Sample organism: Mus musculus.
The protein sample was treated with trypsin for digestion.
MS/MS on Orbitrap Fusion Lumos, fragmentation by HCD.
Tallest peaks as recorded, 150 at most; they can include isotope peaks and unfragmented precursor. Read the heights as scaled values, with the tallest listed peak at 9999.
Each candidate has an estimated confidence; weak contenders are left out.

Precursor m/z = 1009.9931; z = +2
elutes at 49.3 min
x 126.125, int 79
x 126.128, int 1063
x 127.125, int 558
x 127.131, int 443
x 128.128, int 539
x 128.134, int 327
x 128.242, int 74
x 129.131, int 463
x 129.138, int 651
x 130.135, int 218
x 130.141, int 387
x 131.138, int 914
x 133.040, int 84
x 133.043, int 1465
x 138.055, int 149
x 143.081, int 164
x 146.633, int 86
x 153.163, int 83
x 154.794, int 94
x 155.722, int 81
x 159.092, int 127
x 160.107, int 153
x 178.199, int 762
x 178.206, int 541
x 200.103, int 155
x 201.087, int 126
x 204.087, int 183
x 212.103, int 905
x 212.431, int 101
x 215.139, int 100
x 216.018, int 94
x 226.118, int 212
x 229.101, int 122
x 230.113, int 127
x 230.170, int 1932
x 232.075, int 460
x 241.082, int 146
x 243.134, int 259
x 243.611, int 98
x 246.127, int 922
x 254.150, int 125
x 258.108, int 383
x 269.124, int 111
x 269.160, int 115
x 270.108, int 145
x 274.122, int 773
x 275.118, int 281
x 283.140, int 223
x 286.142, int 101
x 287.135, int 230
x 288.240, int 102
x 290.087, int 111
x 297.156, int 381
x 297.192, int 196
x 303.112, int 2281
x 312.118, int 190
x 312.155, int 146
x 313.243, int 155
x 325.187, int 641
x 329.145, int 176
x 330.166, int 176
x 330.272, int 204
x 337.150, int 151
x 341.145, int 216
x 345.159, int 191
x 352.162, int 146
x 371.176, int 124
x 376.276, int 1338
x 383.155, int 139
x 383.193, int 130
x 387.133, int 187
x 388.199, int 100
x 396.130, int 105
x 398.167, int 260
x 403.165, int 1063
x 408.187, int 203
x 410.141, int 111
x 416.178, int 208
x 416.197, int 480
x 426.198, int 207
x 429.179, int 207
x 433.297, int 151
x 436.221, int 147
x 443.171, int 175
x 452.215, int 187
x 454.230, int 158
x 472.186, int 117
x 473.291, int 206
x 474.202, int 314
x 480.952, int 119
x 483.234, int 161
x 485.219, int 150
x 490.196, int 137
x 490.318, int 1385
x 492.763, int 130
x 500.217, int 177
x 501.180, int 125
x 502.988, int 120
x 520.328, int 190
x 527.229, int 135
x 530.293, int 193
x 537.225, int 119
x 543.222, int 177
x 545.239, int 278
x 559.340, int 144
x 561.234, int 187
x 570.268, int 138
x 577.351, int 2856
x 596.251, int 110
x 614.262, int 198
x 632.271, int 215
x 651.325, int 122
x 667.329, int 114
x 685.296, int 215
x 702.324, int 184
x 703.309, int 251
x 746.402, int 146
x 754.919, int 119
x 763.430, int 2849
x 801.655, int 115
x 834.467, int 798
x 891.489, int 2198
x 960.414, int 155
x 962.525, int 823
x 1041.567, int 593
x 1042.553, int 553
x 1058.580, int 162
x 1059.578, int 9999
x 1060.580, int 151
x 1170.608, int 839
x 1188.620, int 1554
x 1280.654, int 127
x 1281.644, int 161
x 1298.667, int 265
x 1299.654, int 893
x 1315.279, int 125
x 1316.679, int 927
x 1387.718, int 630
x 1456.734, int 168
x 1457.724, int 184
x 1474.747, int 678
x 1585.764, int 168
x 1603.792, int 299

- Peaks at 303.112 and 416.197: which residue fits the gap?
  Peak-to-peak difference 113.085; matches leucine or isoleucine (L/I), residue mass 113.084.

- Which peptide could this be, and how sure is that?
  AAC(cam)LESAQEPAGAWSNK(tmt)
P(correct): 99%

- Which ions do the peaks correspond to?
  126.125 (reporter ion), 126.128 (reporter ion), 127.125 (reporter ion), 127.131 (reporter ion), 128.128 (reporter ion), 128.134 (reporter ion), 129.131 (reporter ion), 129.138 (reporter ion), 130.135 (reporter ion), 130.141 (reporter ion), 131.138 (reporter ion), 133.043 (Imm-C(cam)), 143.081 (b2), 159.092 (Imm-W), 200.103 (internal-AQ), 215.139 (internal-LE-CO), 226.118 (internal-PAG), 230.113 (internal-QE-CO), 230.170 (tag ion), 232.075 (internal-AC(cam)), 243.134 (internal-LE), 246.127 (internal-C(cam)L-CO), 258.108 (internal-QE), 269.124 (internal-SAQ-H2O), 274.122 (internal-C(cam)L), 275.118 (a3), 287.135 (internal-SAQ), 297.156 (internal-PAGA), 303.112 (b3), 312.155 (internal-LES-H2O), 329.145 (internal-AQE), 330.166 (internal-LES), 345.159 (internal-AC(cam)L), 376.276 (y1), 388.199 (a4), 403.165 (internal-C(cam)LE), 416.178 (internal-ESAQ), 416.197 (b4), 426.198 (internal-AQEP), 473.291 (y2-NH3), 474.202 (internal-AC(cam)LE), 483.234 (internal-PAGAW), 490.196 (internal-C(cam)LES), 490.318 (y2), 527.229 (b5-H2O), 530.293 (y8^2), 545.239 (b5), 559.340 (y3-H2O), 570.268 (internal-PAGAWS), 577.351 (y3), 614.262 (b6-H2O), 632.271 (b6), 685.296 (b7-H2O), 703.309 (b7), 746.402 (y4-NH3), 763.430 (y4), 834.467 (y5), 891.489 (y6), 960.414 (b9), 962.525 (y7), 1041.567 (y8-H2O), 1042.553 (y8-NH3), 1059.578 (y8), 1060.580 (y8 isotope), 1170.608 (y9-H2O), 1188.620 (y9), 1298.667 (y10-H2O), 1299.654 (y10-NH3), 1316.679 (y10), 1387.718 (y11), 1456.734 (y12-H2O), 1457.724 (y12-NH3), 1474.747 (y12), 1603.792 (y13)